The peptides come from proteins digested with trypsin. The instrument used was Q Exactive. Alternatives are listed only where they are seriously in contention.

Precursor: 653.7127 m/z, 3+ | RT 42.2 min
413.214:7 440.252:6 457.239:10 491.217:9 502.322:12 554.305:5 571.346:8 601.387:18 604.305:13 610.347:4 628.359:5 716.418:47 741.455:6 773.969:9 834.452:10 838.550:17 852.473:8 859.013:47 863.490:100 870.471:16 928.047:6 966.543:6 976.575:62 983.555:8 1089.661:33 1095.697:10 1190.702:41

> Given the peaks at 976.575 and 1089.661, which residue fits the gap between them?
Measured gap 113.086 versus residue mass 113.084: a match to leucine or isoleucine (L/I).

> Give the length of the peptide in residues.
It contains 17 residues.

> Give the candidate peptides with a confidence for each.
NQGLIDKTLLFDVELLK
Confidence: very high
Alternative assignments: nothing close

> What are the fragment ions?
b4+ = 413.214, int. FDVE = 491.217, y4+ = 502.322, y5+ = 601.387, y6+ = 716.418, y13++ = 773.969, b8-H2O+ = 852.473, y15++ = 859.013, y7+ = 863.490, b8+ = 870.471, b9-NH3+ = 966.543, y8+ = 976.575, b9+ = 983.555, y9+ = 1089.661, y10+ = 1190.702

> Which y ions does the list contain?
y4, y5, y6, y7, y8, y9, y10, y13 and y15.

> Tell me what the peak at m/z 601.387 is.
Ion: y5+. m/z: 601.387. Corresponds to the last 5 residues (VELLK), charge 1+.

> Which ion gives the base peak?
The peak at m/z 863.490 comes from y7+, that is, the last 7 residues (FDVELLK), charge 1+.

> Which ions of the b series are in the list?
b4, b8 and b9.